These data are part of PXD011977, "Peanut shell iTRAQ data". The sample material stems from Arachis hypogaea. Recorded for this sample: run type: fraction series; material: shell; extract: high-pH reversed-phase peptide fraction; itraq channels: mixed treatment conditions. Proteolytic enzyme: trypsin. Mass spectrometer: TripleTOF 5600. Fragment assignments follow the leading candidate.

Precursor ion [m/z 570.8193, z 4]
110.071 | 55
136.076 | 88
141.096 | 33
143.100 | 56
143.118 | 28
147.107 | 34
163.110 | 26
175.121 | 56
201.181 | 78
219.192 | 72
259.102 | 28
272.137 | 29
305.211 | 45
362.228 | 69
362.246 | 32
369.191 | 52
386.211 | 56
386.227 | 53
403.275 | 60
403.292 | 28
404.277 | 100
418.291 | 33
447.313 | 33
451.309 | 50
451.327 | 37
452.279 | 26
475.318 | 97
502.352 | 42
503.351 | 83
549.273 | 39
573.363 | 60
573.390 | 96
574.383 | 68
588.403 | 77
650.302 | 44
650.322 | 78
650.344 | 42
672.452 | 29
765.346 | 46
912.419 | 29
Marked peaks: 451.33 y1, 362.23 b1, 475.32 b2, 588.40 b3, 305.21 intact tag
Proposed peptide: (+304.21)-GILIGNAVINDDTDNK(+304.21)
Probability correct: 0.90
Modified residues: an iTRAQ 8-plex tag on the N-terminus and an iTRAQ 8-plex tag on K16 | Formula: C84[13C]14H166N26[15N]2O33 | Backbone bonds with an ion: 4 of 15 | Precursor neutral mass: 2279.248 Da | Stretches of unproven order: I4-N15